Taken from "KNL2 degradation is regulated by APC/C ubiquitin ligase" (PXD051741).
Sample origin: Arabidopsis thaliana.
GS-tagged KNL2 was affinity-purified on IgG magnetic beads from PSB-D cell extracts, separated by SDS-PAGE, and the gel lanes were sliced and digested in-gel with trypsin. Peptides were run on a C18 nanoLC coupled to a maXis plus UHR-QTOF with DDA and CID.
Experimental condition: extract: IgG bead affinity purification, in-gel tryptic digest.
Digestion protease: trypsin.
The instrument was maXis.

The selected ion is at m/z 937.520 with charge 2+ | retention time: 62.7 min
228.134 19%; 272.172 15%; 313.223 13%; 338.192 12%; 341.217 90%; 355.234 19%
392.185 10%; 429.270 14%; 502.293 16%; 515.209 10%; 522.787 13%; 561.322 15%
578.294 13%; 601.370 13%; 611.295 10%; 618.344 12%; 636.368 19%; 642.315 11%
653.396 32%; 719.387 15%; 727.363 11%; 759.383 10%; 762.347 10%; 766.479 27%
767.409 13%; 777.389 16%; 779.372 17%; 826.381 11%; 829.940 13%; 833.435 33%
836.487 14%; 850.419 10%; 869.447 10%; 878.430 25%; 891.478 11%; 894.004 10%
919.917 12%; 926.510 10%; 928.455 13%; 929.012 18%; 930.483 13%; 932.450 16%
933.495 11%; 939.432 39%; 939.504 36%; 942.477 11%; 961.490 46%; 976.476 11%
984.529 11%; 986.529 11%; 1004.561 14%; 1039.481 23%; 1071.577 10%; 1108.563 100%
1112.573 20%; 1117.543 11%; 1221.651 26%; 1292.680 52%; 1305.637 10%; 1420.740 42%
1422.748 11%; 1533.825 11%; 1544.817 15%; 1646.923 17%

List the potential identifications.
NILIQAIFQNTGSEVVK
Confidence: confident
Other possibilities: none

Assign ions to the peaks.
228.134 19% [b2]; 272.172 15% [?]; 313.223 13% [a3]; 338.192 12% [?]; 341.217 90% [b3]; 355.234 19% [LIQ internal]
392.185 10% [?]; 429.270 14% [?]; 502.293 16% [?]; 515.209 10% [?]; 522.787 13% [?]; 561.322 15% [y5]
578.294 13% [?]; 601.370 13% [?]; 611.295 10% [?]; 618.344 12% [y6]; 636.368 19% [b6-NH3]; 642.315 11% [?]
653.396 32% [b6]; 719.387 15% [y7]; 727.363 11% [?]; 759.383 10% [?]; 762.347 10% [?]; 766.479 27% [b7]
767.409 13% [y14²⁺]; 777.389 16% [?]; 779.372 17% [?]; 826.381 11% [?]; 829.940 13% [?]; 833.435 33% [y8]
836.487 14% [?]; 850.419 10% [?]; 869.447 10% [?]; 878.430 25% [?]; 891.478 11% [?]; 894.004 10% [?]
919.917 12% [?]; 926.510 10% [?]; 928.455 13% [?]; 929.012 18% [parent-NH3²⁺]; 930.483 13% [?]; 932.450 16% [?]
933.495 11% [?]; 939.432 39% [?]; 939.504 36% [?]; 942.477 11% [?]; 961.490 46% [y9]; 976.476 11% [?]
984.529 11% [?]; 986.529 11% [?]; 1004.561 14% [?]; 1039.481 23% [?]; 1071.577 10% [?]; 1108.563 100% [y10]
1112.573 20% [?]; 1117.543 11% [?]; 1221.651 26% [y11]; 1292.680 52% [y12]; 1305.637 10% [?]; 1420.740 42% [y13]
1422.748 11% [?]; 1533.825 11% [y14]; 1544.817 15% [?]; 1646.923 17% [?]